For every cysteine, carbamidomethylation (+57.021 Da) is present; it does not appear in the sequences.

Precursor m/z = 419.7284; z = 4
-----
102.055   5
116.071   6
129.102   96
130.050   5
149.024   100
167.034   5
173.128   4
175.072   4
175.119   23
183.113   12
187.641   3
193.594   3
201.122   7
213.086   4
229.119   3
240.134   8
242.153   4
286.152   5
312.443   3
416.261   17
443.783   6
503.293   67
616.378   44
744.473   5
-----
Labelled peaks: imm(E) 102.055; y1+ 175.119; a2+ 201.122; b2+ 229.119; y2-NH3+ 286.152; y3+ 416.261; y4+ 503.293; y5+ 616.378; y6+ 744.473
Peptide candidates:
1. LDSTKEEEKLSLQR (good, 90%)
Intensity explained: 40%
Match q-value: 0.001
Precursor neutral mass: 1674.884 Da
Order taken from the database: L1-D2, S3-E8, L12-Q13

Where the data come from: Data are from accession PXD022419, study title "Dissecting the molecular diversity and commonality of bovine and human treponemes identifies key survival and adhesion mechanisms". The sample: material: cell pellet. Peptides were generated by digestion with trypsin. The data come from Q Exactive.